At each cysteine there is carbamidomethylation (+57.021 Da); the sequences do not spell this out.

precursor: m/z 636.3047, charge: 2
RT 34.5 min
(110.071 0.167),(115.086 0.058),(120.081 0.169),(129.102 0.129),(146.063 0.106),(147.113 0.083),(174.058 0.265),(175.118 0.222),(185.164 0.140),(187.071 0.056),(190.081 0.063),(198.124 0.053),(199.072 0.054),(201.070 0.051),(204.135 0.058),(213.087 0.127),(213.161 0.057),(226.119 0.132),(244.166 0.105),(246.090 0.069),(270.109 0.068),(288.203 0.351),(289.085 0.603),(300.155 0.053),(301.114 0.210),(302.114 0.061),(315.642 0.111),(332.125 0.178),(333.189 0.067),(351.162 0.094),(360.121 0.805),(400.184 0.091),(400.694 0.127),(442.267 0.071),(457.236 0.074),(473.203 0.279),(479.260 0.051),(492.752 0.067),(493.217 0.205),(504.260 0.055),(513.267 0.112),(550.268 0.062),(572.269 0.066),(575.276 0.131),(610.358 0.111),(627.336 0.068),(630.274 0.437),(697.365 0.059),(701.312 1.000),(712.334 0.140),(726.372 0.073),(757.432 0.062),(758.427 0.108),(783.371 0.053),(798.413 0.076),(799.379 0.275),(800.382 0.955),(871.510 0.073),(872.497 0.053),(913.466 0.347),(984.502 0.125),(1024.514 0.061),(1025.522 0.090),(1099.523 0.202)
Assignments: 175.118 y1 +R; 288.203 y2 +L; 575.276 y5 +GDD; 712.334 y6 +H; 400.184 y7^2+ +S; 213.087 b2 +[Gln->pyro-Glu]-QT; 572.269 y10-NH3^2+; 110.071 immonium H; 120.081 immonium F
First choice: [Gln->pyro-Glu]-QTFLSHGDDLR
Posterior probability: 0.99
Other candidates: nothing close
Precursor mass error: +0.5 ppm
Explained intensity: 14%
Bond coverage: 6 of 10
Protein: Family with sequence similarity 83 member H (FAM83H, A0A3Q1M4P9)
Taxon: Bos taurus
Order not shown by the fragments: Q1-T2, F3-L4, G7-D9

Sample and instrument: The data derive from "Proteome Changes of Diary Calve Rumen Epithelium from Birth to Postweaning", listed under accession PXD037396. Sample species: Bos taurus. Recorded for this sample: strain: Holstein; material: rumen epithelium. Enzyme used for proteolysis: trypsin. Fragment spectra were generated by HCD and measured on Q Exactive HF.